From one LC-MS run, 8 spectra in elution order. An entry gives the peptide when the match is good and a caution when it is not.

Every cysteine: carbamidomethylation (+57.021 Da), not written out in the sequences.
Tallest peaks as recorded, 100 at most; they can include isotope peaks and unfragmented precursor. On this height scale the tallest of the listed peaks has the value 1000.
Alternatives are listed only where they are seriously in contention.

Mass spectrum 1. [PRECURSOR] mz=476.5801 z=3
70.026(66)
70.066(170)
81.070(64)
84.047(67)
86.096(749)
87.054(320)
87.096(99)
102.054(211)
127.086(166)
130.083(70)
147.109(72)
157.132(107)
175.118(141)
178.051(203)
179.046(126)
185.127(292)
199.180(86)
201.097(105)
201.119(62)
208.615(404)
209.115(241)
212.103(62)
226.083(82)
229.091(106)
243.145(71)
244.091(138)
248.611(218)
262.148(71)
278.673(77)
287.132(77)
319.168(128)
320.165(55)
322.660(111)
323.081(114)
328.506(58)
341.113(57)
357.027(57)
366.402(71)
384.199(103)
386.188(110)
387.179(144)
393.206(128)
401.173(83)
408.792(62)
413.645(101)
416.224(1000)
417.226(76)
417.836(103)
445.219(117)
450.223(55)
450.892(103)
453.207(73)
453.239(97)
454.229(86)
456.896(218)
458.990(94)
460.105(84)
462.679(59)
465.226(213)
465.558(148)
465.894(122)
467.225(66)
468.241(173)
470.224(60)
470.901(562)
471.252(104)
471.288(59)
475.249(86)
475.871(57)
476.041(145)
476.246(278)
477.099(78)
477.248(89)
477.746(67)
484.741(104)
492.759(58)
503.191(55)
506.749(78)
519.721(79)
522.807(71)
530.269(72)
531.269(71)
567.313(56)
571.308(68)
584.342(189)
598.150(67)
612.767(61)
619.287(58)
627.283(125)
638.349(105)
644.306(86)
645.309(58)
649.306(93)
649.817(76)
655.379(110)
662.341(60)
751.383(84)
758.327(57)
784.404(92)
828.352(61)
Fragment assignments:
175.12,y1+ +R
262.15,y2+ +S
319.17,y3+ +G
416.22,y4+ +P
208.62,y4++
530.27,y5+ +N
644.31,y6+ +N
322.66,y6++
387.18,y7++ +E
185.13,b2+ +IA
471.25,b4+ +K[+43.0058]D
584.34,b5+ +L
655.38,b6+ +A
784.40,b7+ +E
506.75,b9++ +NN
627.28,y6-NH3+
470.22,y9-H2O++
649.31,y12-NH3++
453.24,b4-H2O+
454.23,b4-NH3+
567.31,b5-NH3+
638.35,b6-NH3+
384.20,b7-NH3++
157.13,a2+
470.90,precursor-NH3+++
201.10,NN-CO internal
212.10,NP internal
226.08,EN-H2O internal
229.09,NN internal
243.15,AK[+43.0058] internal
244.09,EN internal
287.13,K[+43.0058]D internal
70.07,P immonium
86.10,L/I immonium
87.05,N immonium
102.05,E immonium
209.12,y4++ isotope
417.23,y4+ isotope
645.31,y6+ isotope
Plausible peptides:
1. IAK[+43.0058]DLAENNPGSR - medium
2. [+43.0058]-IAKDLAENNPGSR - very low
The fragments leave the site open.
Observed mass: 1426.718 Da

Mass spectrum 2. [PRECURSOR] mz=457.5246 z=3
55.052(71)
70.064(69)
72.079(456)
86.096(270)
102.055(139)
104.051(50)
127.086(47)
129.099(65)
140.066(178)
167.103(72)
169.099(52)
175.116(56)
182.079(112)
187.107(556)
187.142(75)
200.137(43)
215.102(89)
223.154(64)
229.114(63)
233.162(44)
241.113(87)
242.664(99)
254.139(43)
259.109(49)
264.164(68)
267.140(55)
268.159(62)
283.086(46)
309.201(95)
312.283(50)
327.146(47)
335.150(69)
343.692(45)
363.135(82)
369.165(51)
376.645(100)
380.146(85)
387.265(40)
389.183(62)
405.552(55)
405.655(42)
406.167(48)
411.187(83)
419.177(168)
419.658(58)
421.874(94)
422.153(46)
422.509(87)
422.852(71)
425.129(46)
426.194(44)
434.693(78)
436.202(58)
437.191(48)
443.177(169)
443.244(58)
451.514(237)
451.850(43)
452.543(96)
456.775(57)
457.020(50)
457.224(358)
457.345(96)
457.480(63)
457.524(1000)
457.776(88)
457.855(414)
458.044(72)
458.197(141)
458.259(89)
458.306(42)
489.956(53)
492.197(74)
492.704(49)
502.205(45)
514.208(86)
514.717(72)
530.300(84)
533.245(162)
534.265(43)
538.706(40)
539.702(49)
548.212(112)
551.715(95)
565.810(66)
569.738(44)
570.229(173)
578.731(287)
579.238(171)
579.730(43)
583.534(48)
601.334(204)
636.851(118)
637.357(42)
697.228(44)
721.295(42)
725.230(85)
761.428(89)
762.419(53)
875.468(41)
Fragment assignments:
175.12,y1+ +R
335.15,y2+ +C
436.20,y3+ +T
533.25,y4+ +P
514.21,y8++
578.73,y9++ +E
215.10,b2+ +DV
725.23,b6+
419.18,y3-NH3+
569.74,y9-H2O++
570.23,y9-NH3++
187.11,a2+
697.23,a6+
451.51,precursor-H2O+++
457.52,precursor+++
70.06,P immonium
72.08,V immonium
86.10,L/I immonium
102.06,E immonium
451.85,precursor-H2O+++ isotope
457.86,precursor+++ isotope
579.24,y9++ isotope
Plausible peptides:
1. DVEDDIIPTCR and a calcium ion in place of two protons (+37.947 Da), position not fixed by the fragments - fairly high
Protein: NADP-dependent oxidoreductase domain-containing protein (L484_022319, W9QJ44)
Residues: 190-200
Observed mass: 1369.552 Da

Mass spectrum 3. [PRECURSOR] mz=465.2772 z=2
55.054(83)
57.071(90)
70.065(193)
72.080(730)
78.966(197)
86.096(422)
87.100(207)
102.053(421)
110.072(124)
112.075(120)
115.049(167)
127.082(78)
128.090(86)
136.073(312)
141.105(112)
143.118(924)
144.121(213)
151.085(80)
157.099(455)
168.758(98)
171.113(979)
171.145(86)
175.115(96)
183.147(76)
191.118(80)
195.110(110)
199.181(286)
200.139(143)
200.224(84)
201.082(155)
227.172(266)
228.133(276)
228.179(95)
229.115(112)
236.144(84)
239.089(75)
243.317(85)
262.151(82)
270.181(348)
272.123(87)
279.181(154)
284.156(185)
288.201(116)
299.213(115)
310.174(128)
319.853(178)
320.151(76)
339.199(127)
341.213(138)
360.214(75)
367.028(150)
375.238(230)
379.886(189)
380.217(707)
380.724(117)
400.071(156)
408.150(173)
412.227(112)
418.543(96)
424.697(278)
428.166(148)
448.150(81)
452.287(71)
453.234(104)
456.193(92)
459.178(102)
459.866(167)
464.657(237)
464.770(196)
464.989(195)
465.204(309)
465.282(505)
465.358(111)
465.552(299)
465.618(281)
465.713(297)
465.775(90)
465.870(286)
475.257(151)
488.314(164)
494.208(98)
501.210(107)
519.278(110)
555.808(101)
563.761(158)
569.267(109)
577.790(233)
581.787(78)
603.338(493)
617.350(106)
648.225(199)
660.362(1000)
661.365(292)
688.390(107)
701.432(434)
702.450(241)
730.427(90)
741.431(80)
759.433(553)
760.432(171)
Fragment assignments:
175.12,y1+ +R
262.15,y2+ +S
375.24,y3+ +I
488.31,y4+ +I
603.34,y5+ +N[+0.9840]
660.36,y6+ +G
759.43,y7+ +V
380.22,y7++
171.11,b2+ +GL
270.18,b3+ +V
741.43,y7-H2O+
143.12,a2+
272.12,VGN[+0.9840] internal
72.08,V immonium
86.10,L/I immonium
144.12,a2+ isotope
661.37,y6+ isotope
760.43,y7+ isotope
Plausible peptides:
1. GLVGN[+0.9840]IISR - medium
2. GLVGEVISR - very low
More than one peptide fits the precursor and some of the fragments.
Observed mass: 928.540 Da

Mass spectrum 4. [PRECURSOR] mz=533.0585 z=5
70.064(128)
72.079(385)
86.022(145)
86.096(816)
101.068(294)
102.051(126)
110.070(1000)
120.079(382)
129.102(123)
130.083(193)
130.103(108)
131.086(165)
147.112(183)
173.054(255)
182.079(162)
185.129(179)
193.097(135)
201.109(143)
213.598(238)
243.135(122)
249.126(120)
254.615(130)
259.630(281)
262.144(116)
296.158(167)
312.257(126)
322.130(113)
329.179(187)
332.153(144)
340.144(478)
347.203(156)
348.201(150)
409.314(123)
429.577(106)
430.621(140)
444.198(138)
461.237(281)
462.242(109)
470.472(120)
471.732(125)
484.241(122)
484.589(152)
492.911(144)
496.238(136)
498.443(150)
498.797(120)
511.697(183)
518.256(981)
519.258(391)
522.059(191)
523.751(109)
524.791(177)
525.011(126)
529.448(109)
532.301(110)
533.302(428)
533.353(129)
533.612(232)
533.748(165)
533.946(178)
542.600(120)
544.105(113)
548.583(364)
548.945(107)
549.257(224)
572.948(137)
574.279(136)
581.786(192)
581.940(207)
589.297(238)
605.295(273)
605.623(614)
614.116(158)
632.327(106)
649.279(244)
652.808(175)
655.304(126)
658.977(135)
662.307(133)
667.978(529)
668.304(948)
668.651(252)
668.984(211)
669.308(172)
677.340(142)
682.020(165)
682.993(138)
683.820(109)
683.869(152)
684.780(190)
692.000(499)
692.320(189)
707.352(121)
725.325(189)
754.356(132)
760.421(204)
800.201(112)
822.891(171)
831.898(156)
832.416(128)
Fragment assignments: -
Plausible peptides: no confident match
Observed mass: 2660.256 Da

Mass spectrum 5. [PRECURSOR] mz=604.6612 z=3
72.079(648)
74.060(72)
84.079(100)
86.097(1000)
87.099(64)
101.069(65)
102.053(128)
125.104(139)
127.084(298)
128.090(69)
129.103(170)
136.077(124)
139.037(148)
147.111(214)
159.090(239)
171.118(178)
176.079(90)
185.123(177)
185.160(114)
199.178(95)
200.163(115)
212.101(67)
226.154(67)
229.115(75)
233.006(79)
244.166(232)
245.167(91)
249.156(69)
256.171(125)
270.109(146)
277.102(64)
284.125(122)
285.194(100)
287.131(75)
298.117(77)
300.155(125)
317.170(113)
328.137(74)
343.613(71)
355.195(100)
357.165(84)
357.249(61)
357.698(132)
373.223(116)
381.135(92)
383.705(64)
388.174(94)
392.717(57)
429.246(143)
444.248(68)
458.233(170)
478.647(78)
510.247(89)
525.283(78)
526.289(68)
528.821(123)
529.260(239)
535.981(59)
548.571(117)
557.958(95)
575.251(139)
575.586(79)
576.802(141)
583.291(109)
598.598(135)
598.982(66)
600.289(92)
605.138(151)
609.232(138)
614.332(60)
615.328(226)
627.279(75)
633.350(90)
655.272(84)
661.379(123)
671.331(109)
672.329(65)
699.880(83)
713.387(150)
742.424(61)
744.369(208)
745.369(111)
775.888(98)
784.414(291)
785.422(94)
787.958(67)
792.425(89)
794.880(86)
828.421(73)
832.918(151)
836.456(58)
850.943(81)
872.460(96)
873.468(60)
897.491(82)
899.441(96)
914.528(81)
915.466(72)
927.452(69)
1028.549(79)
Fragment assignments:
147.11,y1+ +K
74.06,y1++
244.17,y2+ +P
429.25,y4+ +GQ
615.33,y5+ +W
744.37,y6+ +E
915.47,y7+ +K[+43.0058]
1028.55,y8+ +I
300.16,b3+ +LGE
458.23,b5+ +SA
529.26,b6+ +A
713.39,b8+ +IA
784.41,b9+ +A
897.49,b10+ +I
129.10,y1-H2O+
226.15,y2-H2O+
355.20,y3-NH3+
576.80,y10-H2O++
633.35,y11-H2O++
775.89,b15-H2O++
598.98,precursor-NH3+++
84.08,K-NH3 immonium
86.10,L/I immonium
101.07,Q immonium
159.09,W immonium
87.10,L/I immonium isotope
245.17,y2+ isotope
745.37,y6+ isotope
785.42,b9+ isotope
Plausible peptides:
1. LGESAAIAAIK[+43.0058]EWGQPK - low
2. LGESAAIAALK[+43.0058]EWGQPK - low
The I/L forms fit the peaks equally well.
Observed mass: 1810.962 Da

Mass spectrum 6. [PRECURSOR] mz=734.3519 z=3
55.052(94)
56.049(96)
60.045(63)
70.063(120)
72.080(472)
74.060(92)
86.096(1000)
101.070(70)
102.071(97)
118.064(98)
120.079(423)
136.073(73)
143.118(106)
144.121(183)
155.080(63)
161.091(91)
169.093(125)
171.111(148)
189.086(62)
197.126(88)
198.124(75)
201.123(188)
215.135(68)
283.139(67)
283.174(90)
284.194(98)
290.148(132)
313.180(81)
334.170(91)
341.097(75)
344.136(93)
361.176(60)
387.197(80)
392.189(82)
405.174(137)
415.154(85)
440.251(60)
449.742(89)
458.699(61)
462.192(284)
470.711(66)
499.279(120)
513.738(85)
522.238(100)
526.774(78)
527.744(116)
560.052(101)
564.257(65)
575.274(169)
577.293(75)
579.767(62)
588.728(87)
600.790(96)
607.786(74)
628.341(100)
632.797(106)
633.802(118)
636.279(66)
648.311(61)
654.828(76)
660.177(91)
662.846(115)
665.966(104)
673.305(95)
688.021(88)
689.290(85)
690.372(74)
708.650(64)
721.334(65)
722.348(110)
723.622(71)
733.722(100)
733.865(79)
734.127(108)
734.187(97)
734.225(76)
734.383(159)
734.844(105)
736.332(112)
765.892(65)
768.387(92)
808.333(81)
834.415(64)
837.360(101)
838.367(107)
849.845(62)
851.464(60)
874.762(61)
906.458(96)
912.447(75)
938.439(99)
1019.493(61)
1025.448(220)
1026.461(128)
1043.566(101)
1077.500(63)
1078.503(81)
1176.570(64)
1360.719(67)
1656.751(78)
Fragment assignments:
290.15,y2+ +S[+27.9949]R
405.17,y3+ +D
462.19,y4+ +G
575.27,y5+ +I
722.35,y6+ +F
837.36,y7+ +D
938.44,y8+ +T
1025.45,y9+ +S
171.11,b2+ +GI
284.19,b3+ +L
1077.50,b10+
1176.57,b11+ +V
143.12,a2+
60.05,S immonium
72.08,V immonium
74.06,T immonium
86.10,L/I immonium
120.08,F immonium
136.07,Y immonium
838.37,y7+ isotope
1078.50,b10+ isotope
Plausible peptides:
1. GILGYTEEDVVSTDFIGDS[+27.9949]R - fairly high
Monoisotopic mass: 2200.0172 Da
Protein: glyceraldehyde-3-phosphate dehydrogenase (phosphorylating) (g3pdh, A0A1S6PVK8)
Residues: 102-121
Observed mass: 2200.034 Da
Residues the ladder does not order: G1-I2, G4-V10, S19-R20

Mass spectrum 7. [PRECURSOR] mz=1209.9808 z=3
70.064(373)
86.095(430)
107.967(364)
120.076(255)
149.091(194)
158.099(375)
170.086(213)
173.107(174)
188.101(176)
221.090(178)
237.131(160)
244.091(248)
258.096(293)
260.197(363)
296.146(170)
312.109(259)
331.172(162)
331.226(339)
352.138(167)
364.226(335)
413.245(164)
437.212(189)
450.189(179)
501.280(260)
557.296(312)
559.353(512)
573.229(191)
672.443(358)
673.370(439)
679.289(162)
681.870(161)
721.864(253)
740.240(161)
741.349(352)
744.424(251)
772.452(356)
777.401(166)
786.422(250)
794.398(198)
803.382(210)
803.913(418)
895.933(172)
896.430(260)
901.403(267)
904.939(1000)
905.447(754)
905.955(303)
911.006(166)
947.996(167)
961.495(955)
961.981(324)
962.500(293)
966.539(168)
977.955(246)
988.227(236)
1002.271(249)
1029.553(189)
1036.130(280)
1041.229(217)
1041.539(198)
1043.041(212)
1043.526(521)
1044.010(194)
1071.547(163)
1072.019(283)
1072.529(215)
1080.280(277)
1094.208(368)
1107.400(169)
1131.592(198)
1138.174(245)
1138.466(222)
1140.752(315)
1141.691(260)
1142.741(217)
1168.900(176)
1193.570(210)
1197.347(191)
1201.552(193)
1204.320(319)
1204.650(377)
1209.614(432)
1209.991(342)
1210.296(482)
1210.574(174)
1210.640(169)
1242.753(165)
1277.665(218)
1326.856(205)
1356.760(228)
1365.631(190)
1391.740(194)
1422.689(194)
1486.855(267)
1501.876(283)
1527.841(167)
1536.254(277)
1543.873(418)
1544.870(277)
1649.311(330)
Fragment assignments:
260.20,y2+ +LK
559.35,y5+ +GK[+43.0058]A
672.44,y6+ +L
1141.69,y10+
1242.75,y11+ +T
1486.86,y13+ +PF
1543.87,y14+ +G
772.45,y14++
786.42,b7+
1029.55,b10+ +SGV
1277.67,b12+ +TF
803.91,b15++ +LDT
904.94,b17++ +SD
961.50,b18++ +L
1071.55,b20++ +YG
1193.57,b22++ +PF
1365.63,b25++ +TNE
1649.31,b30++
895.93,b17-H2O++
1204.32,precursor-NH3+++
70.06,P immonium
86.10,L/I immonium
896.43,b17-H2O++ isotope
905.45,b17++ isotope
905.96,b17++ 2nd isotope
1204.65,precursor-NH3+++ isotope
1544.87,y14+ isotope
Plausible peptides:
1. LIHHAVDSGVTFLDTSDLYGPFTNEILLGK[+43.0058]ALK - fairly high
Monoisotopic mass: 3626.8984 Da
Protein: NADP-dependent oxidoreductase domain-containing protein (L484_021760, W9RWA1)
Residues: 42-74
Observed mass: 3626.921 Da
Residues the ladder does not order: L1-D7, S8-V10, T11-F12, L13-T15, S16-D17, P21-F22, N24-E25, G29-K30, L32-K33

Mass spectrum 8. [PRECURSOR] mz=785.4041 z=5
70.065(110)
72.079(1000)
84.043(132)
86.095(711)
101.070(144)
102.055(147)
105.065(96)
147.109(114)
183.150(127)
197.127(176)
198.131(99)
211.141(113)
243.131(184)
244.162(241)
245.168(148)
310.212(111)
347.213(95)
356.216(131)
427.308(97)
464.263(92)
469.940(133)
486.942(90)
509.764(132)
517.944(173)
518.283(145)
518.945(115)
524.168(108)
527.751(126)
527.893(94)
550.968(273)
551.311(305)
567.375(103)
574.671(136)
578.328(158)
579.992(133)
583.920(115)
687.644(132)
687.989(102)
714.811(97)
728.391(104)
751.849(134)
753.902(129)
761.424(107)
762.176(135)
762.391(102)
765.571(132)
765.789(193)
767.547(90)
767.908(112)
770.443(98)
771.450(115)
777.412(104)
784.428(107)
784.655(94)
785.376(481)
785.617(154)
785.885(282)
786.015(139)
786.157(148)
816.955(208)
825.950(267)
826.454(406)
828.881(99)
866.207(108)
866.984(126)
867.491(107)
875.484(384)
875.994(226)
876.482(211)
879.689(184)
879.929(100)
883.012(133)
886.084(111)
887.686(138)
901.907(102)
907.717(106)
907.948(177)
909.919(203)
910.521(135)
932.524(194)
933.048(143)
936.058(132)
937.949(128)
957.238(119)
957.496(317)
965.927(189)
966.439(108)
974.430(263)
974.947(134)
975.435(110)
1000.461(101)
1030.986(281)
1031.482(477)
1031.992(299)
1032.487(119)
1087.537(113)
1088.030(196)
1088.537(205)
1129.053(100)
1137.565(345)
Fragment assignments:
147.11,y1+ +K
244.16,y2+ +P
567.38,y5+ +PIL
909.92,y14++
974.43,y15++ +E
1030.99,y16++ +L
1087.54,y17++ +I
197.13,b2+ +VP
825.95,b15++
550.97,b15+++
875.48,b16++ +V
965.93,y15-NH3++
816.96,b15-H2O++
866.98,b16-NH3++
310.21,PVL internal
356.22,ILE internal
70.07,P immonium
72.08,V immonium
84.04,E-H2O immonium
86.10,L/I immonium
101.07,Q immonium
102.06,E immonium
826.45,b15++ isotope
867.49,b16-NH3++ isotope
1031.48,y16++ isotope
1031.99,y16++ 2nd isotope
1032.49,y16++ 3rd isotope
1088.03,y17++ isotope
1088.54,y17++ 2nd isotope
Plausible peptides:
1. VPVLVHHDKPLAESQVILEYIDETWENYPILPK with a calcium ion in place of two protons (+37.947 Da); the site is not settled - low
Observed mass: 3921.984 Da

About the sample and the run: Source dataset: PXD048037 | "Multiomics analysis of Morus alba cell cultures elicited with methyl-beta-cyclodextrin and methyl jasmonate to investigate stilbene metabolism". Source organism: Morus alba. Recorded for this sample: material: suspension culture cells; extract: total protein, phenol extraction, tryptic digest. Proteolysis: trypsin. MS instrument: 6550 iFunnel Q-TOF LC/MS | fragmentation: CID.